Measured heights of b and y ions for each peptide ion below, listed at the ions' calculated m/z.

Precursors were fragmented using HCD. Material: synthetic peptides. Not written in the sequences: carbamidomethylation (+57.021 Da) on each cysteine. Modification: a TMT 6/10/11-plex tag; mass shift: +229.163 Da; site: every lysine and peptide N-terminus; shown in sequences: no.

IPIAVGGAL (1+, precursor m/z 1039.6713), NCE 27
317.182	2 "y4"
343.254	100 "b1"
416.250	7 "y5"
440.307	4 "b2"
487.287	8 "y6"
553.391	29 "b3"
624.428	45 "b4"
697.424	93 "y8"
723.497	62 "b5"
780.518	15 "b6"
837.540	12 "b7"
908.577	24 "b8"

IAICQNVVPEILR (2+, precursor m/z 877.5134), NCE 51
175.119	63 "y1"
288.203	9 "y2"
343.254	90 "b1"
401.287	12 "y3"
414.291	100 "b2"
527.375	49 "b3"
530.330	1 "y4"
627.382	11 "y5"
687.406	17 "b4"
726.451	2 "y6"
815.465	10 "b5"
825.519	1 "y7"
929.508	9 "b6"

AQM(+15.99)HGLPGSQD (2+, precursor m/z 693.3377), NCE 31
262.103	5 "y2"
301.207	2 "b1"
349.135	4 "y3"
385.694	18 "b5^2+"
406.157	2 "y4"
429.266	3 "b2"
442.237	16 "b6^2+"
503.210	100 "y5"
519.274	4 "b8^2+"
562.790	4 "b9^2+"
576.301	6 "b3"
616.294	5 "y6"
626.819	3 "b10^2+"
713.360	11 "b4"
770.382	19 "b5"
883.466	65 "b6"
1037.540	1 "b8"
1124.572	2 "b9"